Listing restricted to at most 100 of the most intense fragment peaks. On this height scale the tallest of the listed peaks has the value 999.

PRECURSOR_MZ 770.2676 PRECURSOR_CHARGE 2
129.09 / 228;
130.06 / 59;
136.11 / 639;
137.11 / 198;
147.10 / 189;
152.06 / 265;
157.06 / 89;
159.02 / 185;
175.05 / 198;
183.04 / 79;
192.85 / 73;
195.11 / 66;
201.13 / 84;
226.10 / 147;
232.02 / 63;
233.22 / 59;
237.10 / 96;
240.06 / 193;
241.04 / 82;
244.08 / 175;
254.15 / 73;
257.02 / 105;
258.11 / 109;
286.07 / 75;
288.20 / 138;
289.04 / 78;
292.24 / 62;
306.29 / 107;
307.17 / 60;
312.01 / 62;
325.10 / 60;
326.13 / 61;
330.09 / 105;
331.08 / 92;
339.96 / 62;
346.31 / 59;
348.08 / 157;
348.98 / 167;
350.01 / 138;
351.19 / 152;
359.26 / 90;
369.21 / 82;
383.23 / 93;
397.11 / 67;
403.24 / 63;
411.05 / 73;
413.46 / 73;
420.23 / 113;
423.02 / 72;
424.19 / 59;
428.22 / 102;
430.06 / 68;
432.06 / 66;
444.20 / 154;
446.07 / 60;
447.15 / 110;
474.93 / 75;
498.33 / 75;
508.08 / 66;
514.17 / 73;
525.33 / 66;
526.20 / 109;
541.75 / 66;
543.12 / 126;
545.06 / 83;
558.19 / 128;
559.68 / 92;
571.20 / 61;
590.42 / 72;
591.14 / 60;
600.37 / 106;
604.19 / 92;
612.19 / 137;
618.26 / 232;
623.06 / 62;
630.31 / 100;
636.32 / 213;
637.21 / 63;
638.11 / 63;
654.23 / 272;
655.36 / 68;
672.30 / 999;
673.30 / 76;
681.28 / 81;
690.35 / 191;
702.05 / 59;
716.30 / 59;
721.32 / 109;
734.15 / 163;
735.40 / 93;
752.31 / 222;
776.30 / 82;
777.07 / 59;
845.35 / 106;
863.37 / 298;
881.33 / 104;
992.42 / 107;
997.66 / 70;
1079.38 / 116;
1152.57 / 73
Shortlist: unidentified
Observed mass: 1538.521 Da

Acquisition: The sample analysed here came from Mus musculus. Measured on Orbitrap Fusion Lumos. MS2 resolution: low (0.5 m/z tolerance).